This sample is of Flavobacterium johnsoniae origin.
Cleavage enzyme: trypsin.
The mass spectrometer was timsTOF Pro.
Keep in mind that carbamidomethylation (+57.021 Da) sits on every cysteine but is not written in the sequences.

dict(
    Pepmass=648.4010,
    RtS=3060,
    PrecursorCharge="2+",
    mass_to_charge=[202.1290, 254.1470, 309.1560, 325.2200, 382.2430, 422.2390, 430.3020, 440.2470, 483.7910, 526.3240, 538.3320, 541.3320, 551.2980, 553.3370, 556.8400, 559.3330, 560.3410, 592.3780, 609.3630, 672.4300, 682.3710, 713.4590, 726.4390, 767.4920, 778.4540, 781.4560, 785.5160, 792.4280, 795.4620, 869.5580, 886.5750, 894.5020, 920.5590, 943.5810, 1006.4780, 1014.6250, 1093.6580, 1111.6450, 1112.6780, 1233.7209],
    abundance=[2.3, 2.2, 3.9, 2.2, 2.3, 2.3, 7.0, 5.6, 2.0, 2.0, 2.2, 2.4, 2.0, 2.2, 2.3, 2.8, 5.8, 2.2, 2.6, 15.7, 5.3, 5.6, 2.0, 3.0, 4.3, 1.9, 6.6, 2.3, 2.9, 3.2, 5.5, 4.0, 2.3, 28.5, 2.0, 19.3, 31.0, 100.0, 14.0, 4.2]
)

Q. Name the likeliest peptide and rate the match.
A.
1) AIPAGTLIELVAK [almost certain]

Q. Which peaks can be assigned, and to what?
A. 430.3020 = y(4), 541.3320 = y(5)-H2O, 553.3370 = int(PAGTLI), 672.4300 = y(6), 767.4920 = y(7)-H2O, 785.5160 = y(7), 886.5750 = y(8), 943.5810 = y(9), 1014.6250 = y(10), 1093.6580 = y(11)-H2O

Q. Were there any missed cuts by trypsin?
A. No, none.